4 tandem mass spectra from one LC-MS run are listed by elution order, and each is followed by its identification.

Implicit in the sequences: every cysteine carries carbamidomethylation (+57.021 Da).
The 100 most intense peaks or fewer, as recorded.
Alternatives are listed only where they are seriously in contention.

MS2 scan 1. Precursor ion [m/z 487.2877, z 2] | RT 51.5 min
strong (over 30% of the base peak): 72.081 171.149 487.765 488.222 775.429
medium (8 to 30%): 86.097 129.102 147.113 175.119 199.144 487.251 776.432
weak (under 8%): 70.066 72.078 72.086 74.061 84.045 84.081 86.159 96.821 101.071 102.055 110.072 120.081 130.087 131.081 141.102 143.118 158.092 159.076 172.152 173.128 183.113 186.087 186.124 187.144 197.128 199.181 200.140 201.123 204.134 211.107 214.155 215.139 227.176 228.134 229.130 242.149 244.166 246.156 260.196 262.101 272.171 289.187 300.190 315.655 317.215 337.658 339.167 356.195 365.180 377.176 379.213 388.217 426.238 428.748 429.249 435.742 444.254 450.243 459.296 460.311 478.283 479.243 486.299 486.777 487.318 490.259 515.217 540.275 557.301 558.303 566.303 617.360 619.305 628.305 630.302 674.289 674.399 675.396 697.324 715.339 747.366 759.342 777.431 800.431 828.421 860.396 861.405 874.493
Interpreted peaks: {"147.113": "y1", "289.187": "y3", "459.296": "y5", "617.360": "y7", "775.429": "y9", "388.217": "y9++", "874.493": "y10", "199.144": "b2", "300.190": "b3", "129.102": "y1-H2O", "130.087": "y1-NH3", "200.140": "y2-H2O", "201.123": "y2-NH3", "379.213": "y9-H2O++", "428.748": "y10-H2O++", "171.149": "a2", "478.283": "prec-H2O++", "131.081": "internal TG-CO", "159.076": "internal TG", "242.149": "internal GIA", "72.081": "V immonium", "74.061": "T immonium", "84.081": "K-NH3 immonium", "86.097": "L/I immonium", "172.152": "a2 isotope", "429.249": "y10-H2O++ isotope", "776.432": "y9 isotope", "777.431": "y9 2nd isotope"}
Candidates, best first:
* VVTGGTGIAAK: 99%
PTMs: none
Intensity explained: 43%
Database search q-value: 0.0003
Observed mass: 972.561 Da
Probable second peptide in the scan: LNQELSDR, 2+, precursor 487.75. Ions: y1 175.119, b2 228.134, b3 356.195, y3 377.176, y4 490.259, y5 619.305, y6 747.366, y7 861.405

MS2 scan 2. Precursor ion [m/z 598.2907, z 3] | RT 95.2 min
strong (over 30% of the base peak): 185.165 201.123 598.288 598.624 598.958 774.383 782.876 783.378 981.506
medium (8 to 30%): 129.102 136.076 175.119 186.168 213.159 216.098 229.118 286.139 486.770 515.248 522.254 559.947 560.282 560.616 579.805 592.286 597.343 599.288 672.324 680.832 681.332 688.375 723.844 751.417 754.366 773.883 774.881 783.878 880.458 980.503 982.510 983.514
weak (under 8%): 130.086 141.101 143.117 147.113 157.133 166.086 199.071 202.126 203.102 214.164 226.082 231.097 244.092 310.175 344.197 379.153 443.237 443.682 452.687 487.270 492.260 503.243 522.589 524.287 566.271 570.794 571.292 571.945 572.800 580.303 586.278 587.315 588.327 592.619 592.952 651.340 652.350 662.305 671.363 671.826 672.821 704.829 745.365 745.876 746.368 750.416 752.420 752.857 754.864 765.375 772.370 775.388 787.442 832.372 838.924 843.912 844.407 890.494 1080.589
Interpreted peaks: {"175.119": "y1", "344.197": "y5++", "486.770": "y7++", "579.805": "y9++", "680.832": "y11++", "754.366": "y12++", "503.243": "y12+++", "782.876": "y13++", "522.254": "y13+++", "559.947": "y14+++", "229.118": "b2", "286.139": "b3", "570.794": "y9-H2O++", "571.292": "y9-NH3++", "671.826": "y11-H2O++", "672.324": "y11-NH3++", "745.365": "y12-H2O++", "201.123": "a2", "592.286": "prec-H2O+++", "598.288": "prec+++", "202.126": "a2 isotope", "487.270": "y7++ isotope", "522.589": "y13+++ isotope", "560.282": "y14+++ isotope", "560.616": "y14+++ 2nd isotope", "580.303": "y9++ isotope", "592.619": "prec-H2O+++ isotope", "592.952": "prec-H2O+++ 2nd isotope", "598.624": "prec+++ isotope", "598.958": "prec+++ 2nd isotope", "599.288": "prec+++ 3rd isotope", "672.821": "y11-NH3++ isotope", "681.332": "y11++ isotope", "754.864": "y12++ isotope", "783.378": "y13++ isotope", "783.878": "y13++ 2nd isotope"}
Candidates, best first:
* DLGFSDADREENIRR: 99%
PTMs: none
Intensity explained: 50%
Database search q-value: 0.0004
Observed mass: 1791.850 Da

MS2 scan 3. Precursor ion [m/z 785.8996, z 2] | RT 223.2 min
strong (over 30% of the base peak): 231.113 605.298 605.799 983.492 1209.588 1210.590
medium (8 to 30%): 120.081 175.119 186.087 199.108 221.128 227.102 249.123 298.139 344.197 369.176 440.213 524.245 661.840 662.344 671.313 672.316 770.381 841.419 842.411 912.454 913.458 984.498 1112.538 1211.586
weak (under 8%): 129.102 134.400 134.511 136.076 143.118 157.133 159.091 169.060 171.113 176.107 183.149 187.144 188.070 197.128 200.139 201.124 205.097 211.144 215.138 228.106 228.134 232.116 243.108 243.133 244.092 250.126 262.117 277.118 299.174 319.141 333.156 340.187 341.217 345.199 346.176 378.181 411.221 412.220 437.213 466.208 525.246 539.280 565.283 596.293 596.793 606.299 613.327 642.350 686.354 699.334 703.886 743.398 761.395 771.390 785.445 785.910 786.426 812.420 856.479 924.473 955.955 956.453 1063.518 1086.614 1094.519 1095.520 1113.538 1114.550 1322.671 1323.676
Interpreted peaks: {"175.119": "y1", "437.213": "y3", "524.245": "y4", "671.313": "y5", "770.381": "y6", "841.419": "y7", "912.454": "y8", "983.492": "y9", "1112.538": "y10", "1209.588": "y11", "605.298": "y11++", "1322.671": "y12", "661.840": "y12++", "249.123": "b2", "1094.519": "y10-H2O", "596.293": "y11-H2O++", "231.113": "b2-H2O", "344.197": "b3-H2O", "221.128": "a2", "143.118": "internal AV-CO", "171.113": "internal AV", "183.149": "internal LP-CO", "187.144": "internal TL-CO", "197.128": "internal TL-H2O", "199.108": "internal PE-CO", "211.144": "internal LP", "215.138": "internal TL", "227.102": "internal PE", "298.139": "internal PEA", "340.187": "internal LPE", "369.176": "internal PEAA", "411.221": "internal LPEA", "440.213": "internal PEAAA", "539.280": "internal PEAAAV", "120.081": "F immonium", "228.106": "internal PE isotope", "232.116": "b2-H2O isotope", "250.126": "b2 isotope", "345.199": "b3-H2O isotope", "525.246": "y4 isotope", "596.793": "y11-H2O++ isotope", "605.799": "y11++ isotope", "606.299": "y11++ 2nd isotope", "662.344": "y12++ isotope", "672.316": "y5 isotope", "771.390": "y6 isotope", "913.458": "y8 isotope", "984.498": "y9 isotope", "1095.520": "y10-H2O isotope", "1113.538": "y10 isotope", "1114.550": "y10 2nd isotope", "1210.590": "y11 isotope", "1211.586": "y11 2nd isotope", "1323.676": "y12 isotope"}
Candidates, best first:
* FTLPEAAAVFSFDR: 99%
PTMs: none
Intensity explained: 83%
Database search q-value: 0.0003
Observed mass: 1569.785 Da

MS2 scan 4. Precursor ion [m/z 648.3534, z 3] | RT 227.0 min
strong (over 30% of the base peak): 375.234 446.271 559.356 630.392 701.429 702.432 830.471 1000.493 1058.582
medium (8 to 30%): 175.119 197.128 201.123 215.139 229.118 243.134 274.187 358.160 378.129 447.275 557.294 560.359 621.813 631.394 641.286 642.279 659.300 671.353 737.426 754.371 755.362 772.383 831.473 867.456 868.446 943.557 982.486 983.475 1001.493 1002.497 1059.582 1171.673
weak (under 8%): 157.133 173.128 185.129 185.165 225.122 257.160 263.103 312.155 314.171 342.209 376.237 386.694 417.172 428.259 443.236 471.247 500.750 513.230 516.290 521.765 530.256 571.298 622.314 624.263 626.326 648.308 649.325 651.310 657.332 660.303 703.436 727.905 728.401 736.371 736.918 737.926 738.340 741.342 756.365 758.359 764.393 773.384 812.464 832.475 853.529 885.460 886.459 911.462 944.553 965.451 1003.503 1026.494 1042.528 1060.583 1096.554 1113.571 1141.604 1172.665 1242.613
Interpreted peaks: {"175.119": "y1", "274.187": "y2", "375.234": "y3", "446.271": "y4", "559.356": "y5", "630.392": "y6", "701.429": "y7", "830.471": "y8", "943.557": "y9", "1058.582": "y10", "1171.673": "y11", "243.134": "b2", "659.300": "b6", "772.383": "b7", "885.460": "b8", "1000.493": "b9", "1113.571": "b10", "1242.613": "b11", "257.160": "y2-NH3", "428.259": "y4-H2O", "342.209": "y7-H2O++", "812.464": "y8-H2O", "225.122": "b2-H2O", "312.155": "b3-H2O", "641.286": "b6-H2O", "754.371": "b7-H2O", "755.362": "b7-NH3", "867.456": "b8-H2O", "868.446": "b8-NH3", "982.486": "b9-H2O", "983.475": "b9-NH3", "1096.554": "b10-NH3", "215.139": "a2", "157.133": "internal AL-CO", "173.128": "internal LS-CO", "185.129": "internal AL", "201.123": "internal LS", "229.118": "internal LD", "314.171": "internal LEA", "358.160": "internal DLE", "417.172": "internal STNN", "471.247": "internal LDLE", "376.237": "y3 isotope", "447.275": "y4 isotope", "560.359": "y5 isotope", "631.394": "y6 isotope", "660.303": "b6 isotope", "702.432": "y7 isotope", "703.436": "y7 2nd isotope", "756.365": "b7-NH3 isotope", "773.384": "b7 isotope", "831.473": "y8 isotope", "832.475": "y8 2nd isotope", "886.459": "b8 isotope", "944.553": "y9 isotope", "1001.493": "b9 isotope", "1002.497": "b9 2nd isotope", "1003.503": "b9 3rd isotope", "1059.582": "y10 isotope", "1060.583": "y10 2nd isotope"}
Candidates, best first:
* ELSTNNLLDLEAALATVR: 99%
PTMs: none
Intensity explained: 82%
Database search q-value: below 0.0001
Observed mass: 1942.038 Da

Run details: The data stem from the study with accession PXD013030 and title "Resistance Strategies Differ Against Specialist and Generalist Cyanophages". Experimental condition: organism: Synechococcus; treatment: cyanophage infection. Cleaved with trypsin. The instrument in this experiment was Q Exactive; ions were fragmented by HCD.